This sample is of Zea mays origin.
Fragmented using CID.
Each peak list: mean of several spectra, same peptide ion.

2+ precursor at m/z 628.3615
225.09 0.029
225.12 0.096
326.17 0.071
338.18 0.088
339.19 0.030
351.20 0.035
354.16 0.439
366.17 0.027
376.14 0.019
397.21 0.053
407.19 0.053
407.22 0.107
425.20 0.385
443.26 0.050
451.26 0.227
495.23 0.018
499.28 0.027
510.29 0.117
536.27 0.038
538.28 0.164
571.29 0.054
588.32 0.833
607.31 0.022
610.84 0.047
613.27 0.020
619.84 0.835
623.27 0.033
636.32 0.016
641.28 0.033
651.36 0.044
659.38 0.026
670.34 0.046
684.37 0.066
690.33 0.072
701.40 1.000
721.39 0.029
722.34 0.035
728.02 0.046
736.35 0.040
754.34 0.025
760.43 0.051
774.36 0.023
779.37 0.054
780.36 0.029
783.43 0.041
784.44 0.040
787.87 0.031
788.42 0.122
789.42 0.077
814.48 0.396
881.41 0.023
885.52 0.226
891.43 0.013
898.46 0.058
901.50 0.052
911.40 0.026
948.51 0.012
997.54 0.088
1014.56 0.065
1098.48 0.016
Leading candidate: QLEAILHIYR
Certainty: 99%
Alternative assignments: none close
Matched intensity: 78%
Fragment matches: b2-NH3 (225.12), y2 (338.18), y5++ (351.20), b3-NH3 (354.16), b4-NH3 (425.20), y7++ (443.26), y3 (451.26), b5-NH3 (538.28), y4-NH3 (571.29), y4 (588.32), precursor-NH3++ (619.84), b6-NH3 (651.36), y5-NH3 (684.37), y5 (701.40), b7-NH3 (788.42), b7-NH3 isotope (789.42), y6 (814.48), y7 (885.52), b8-NH3 (901.50), y8-NH3 (997.54), y8 (1014.56)